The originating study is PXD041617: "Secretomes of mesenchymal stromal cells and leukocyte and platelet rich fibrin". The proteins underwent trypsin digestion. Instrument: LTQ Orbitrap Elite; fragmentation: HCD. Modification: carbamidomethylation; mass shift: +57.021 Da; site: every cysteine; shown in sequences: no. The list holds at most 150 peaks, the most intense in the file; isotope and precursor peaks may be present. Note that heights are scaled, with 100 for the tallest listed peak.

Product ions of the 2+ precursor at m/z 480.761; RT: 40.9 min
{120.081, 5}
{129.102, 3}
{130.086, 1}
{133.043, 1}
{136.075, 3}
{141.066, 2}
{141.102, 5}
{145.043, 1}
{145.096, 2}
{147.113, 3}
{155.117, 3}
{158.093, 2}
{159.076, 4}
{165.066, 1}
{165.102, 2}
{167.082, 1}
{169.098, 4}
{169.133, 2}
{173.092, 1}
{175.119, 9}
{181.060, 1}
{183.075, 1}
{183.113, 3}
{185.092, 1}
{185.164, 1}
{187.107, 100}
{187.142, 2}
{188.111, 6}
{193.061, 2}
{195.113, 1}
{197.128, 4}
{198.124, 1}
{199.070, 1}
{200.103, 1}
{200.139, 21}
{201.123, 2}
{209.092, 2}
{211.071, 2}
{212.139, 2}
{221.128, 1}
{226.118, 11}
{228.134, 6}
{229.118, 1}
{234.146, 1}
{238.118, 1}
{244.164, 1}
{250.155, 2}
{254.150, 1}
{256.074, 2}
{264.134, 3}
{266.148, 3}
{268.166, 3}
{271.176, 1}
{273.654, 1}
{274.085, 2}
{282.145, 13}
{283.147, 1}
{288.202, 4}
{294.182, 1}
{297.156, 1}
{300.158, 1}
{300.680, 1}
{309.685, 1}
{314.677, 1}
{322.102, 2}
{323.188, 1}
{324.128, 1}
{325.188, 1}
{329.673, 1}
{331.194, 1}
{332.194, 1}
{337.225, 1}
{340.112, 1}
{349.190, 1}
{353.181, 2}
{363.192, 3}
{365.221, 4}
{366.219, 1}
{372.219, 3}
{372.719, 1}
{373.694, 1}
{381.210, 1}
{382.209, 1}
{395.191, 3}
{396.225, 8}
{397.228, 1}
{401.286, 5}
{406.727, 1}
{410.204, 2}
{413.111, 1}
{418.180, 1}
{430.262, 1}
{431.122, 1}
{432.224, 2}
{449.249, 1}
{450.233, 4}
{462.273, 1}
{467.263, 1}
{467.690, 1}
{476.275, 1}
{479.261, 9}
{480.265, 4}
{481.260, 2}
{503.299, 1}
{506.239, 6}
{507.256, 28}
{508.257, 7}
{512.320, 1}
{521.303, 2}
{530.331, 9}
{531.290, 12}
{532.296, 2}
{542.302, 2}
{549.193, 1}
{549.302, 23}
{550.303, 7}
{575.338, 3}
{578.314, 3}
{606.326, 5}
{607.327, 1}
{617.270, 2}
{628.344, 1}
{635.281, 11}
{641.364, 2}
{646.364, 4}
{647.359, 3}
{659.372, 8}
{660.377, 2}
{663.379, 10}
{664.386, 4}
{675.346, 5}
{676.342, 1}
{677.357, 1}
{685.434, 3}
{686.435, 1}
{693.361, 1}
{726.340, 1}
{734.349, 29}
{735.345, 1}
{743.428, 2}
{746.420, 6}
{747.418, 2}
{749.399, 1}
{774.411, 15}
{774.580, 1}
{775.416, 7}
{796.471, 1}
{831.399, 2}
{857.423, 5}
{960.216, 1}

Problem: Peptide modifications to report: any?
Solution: None to report.

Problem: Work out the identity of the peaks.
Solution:
ion	m/z
y2-H2O	169.098
a2	169.133
y2	187.107
y2 13C	188.111
b2	197.128
b3-H2O	250.155
PPS-H2O internal	264.134
PAP internal	266.148
b3	268.166
PPS internal	282.145
PPS internal 13C	283.147
y3-H2O	297.156
a4	337.225
APPS internal	353.181
b4	365.221
y4-NH3	395.191
PSPQ internal	410.204
PAPPS internal	450.233
b5	462.273
PPSPQ internal	507.256
PPSPQ internal 13C	508.257
b6-H2O	531.290
b6-H2O 13C	532.296
b6	549.302
b6 13C	550.303
b7-H2O	628.344
b7	646.364
y7-H2O	675.346
y7	693.361
a8	746.420
a8 13C	747.418
b8	774.411
b8 13C	775.416

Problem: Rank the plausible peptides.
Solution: VPAPPSPQPA
Match probability: 98%